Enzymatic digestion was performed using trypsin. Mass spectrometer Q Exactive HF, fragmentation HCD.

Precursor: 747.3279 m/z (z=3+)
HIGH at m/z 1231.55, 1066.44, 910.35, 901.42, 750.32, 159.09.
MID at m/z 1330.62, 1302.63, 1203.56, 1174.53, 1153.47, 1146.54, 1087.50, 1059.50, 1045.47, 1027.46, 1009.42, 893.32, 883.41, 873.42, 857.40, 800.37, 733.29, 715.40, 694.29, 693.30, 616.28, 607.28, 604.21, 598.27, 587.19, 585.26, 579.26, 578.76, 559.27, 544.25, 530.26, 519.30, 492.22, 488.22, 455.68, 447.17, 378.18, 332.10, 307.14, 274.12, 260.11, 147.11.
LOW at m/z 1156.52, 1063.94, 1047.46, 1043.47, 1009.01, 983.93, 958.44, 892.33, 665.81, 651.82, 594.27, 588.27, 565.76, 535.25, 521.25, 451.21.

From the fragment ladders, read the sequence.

Taking the precursor at m/z 747.3279 with its charge of 3+, we get a neutral mass of 2238.962 Da.

y ions, from the C-terminus, starting at water plus a proton (19.018):
y1 147.11: +128.09 = K
y2 307.14: +160.03 = C(+57.02)
y3 378.18: +71.04 = A
y4 492.22: +114.04 = N
y5 579.26: +87.04 = S
y6 693.30: +114.04 = N
y7 750.32: +57.02 = G
y8 910.35: +160.03 = C(+57.02)
y9 1009.42: +99.07 = V
y10 1066.44: +57.02 = G
y11 1153.47: +87.03 = S
Last y ion to whole peptide (MH+): 1086.50 = a gap, not read here

From a start of one proton (1.007), the b ions read from the N-terminal end:
b2 274.12: +273.11 = perhaps C(+57.02) + L/I, or S + W (order unknown)
b4 559.27: +285.15 = perhaps E + R, or V + W (order unknown)
b ion 800.37: +241.10 = a gap, not read here
b ion 901.42: +101.05 = T
b ion 1087.50: +186.08 = W
b ion 1174.53: +87.03 = S
b ion 1231.55: +57.02 = G
b ion 1330.62: +99.07 = V

Result: (273.11 Da)(285.15 Da)(241.10 Da)TWSGVC[+57.0215]GNSNAC[+57.0215]K, incomplete where a mass is shown.

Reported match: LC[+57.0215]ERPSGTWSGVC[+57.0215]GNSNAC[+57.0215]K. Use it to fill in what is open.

273.11 = LC[+57.0215] (calculated 273.115)
285.15 = ER (calculated 285.144)
241.10 = PSG (calculated 241.106)
The whole peptide comes to 2238.957 Da, against 2238.962 measured.

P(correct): 99%
Fragment ions: 910.35 = y8 | 750.32 = y7 | 159.09 = immonium W | 1231.55 = b11 | 901.42 = b8 | 1066.44 = y10 | 307.14 = y2 | 1087.50 = b9 | 1330.62 = b12 | 579.26 = y5 | 1153.47 = y11 | 893.32 = y8-17 | 455.68 = y8^2 | 1302.63 = a12 | 1174.53 = b10 | 693.30 = y6 | 1059.50 = a9 | 607.28 = b11-18^2 | 378.18 = y3 | 883.41 = b8-18 | 1009.42 = y9 | 559.27 = b4 | 616.28 = b11^2 | 492.22 = y4 | 873.42 = a8 | 274.12 = b2 | 1146.54 = a10 | 544.25 = b9^2 | 447.17 = y8-17^2 | 733.29 = y7-17 | 1203.56 = a11 | 147.11 = y1 | 800.37 = b7 | 578.76 = b10-18^2 | 260.11 = internal VC[+57.0215] | 332.10 = internal C[+57.0215]GN | 535.25 = b9-18^2 | 983.93 = y18^2 | 1156.52 = b10-18 | 451.21 = b8^2 | 1063.94 = y19^2 | 665.81 = b12^2 | 892.33 = y8-18